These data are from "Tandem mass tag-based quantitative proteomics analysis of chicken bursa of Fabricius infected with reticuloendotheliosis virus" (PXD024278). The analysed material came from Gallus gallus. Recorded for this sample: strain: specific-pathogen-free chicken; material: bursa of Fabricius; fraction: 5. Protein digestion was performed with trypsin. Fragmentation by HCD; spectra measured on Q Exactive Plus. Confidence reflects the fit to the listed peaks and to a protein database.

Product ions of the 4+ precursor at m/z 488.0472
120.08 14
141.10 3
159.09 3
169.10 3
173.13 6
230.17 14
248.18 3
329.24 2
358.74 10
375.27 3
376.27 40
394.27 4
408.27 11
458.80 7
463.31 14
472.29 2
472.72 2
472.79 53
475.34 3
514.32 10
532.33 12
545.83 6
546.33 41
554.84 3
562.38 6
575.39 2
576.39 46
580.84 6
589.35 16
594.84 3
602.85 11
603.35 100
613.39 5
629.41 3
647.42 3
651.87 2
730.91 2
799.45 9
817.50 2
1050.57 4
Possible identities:
- (tmt)-K(tmt)EVEFNPASIK(tmt) 0.99
Intensity explained: 71%
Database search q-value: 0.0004
Neutral mass: 1948.160 Da
Order taken from the database: K1-E2
Peak labels:
120.08 14 F immonium
141.10 3 int. PA-28
159.09 3 unknown
169.10 3 int. PA
173.13 6 unknown
230.17 14 intact tag
248.18 3 unknown
329.24 2 unknown
358.74 10 b2^2+
375.27 3 unknown
376.27 40 y1
394.27 4 unknown
408.27 11 b3^2+
458.80 7 unknown
463.31 14 unknown
472.29 2 unknown
472.72 2 unknown
472.79 53 b4^2+
475.34 3 unknown
514.32 10 unknown
532.33 12 unknown
545.83 6 unknown
546.33 41 b5^2+
554.84 3 unknown
562.38 6 unknown
575.39 2 unknown
576.39 46 y3
580.84 6 unknown
589.35 16 unknown
594.84 3 b6-17^2+
602.85 11 unknown
603.35 100 b6^2+
613.39 5 unknown
629.41 3 y4-18
647.42 3 y4
651.87 2 b7^2+
730.91 2 b9^2+
799.45 9 unknown
817.50 2 unknown
1050.57 4 unknown